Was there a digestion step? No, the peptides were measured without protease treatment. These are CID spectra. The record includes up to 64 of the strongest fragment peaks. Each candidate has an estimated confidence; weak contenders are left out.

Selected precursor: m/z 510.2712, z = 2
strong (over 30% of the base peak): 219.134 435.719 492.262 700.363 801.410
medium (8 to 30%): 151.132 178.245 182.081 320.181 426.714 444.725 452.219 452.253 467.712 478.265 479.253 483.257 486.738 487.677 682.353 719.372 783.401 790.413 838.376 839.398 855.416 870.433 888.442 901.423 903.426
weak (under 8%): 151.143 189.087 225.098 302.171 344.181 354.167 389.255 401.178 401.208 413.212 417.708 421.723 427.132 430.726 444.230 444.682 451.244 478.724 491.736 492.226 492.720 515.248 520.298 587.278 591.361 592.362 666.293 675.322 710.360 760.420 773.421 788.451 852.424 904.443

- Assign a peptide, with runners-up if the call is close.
  ERDVSLTSL (high)

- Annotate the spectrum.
  219.134 (y2); 320.181 (y3); 520.298 (y5); 401.178 (b3); 587.278 (b5); 700.363 (b6); 801.410 (b7); 401.208 (b7^2); 888.442 (b8); 444.725 (b8^2); 302.171 (y3-18); 682.353 (b6-18); 783.401 (b7-18); 870.433 (b8-18); 435.719 (b8-18^2)

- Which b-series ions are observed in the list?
  b3, b5, b6, b7 and b8.

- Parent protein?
  Gem-associated protein 4 (GEMIN4, P57678), residues 297 to 305.

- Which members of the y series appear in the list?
  y2, y3 and y5.

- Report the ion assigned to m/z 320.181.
  m/z: 320.181 | Ion: y3 | Description: the last 3 residues (TSL), charge 1+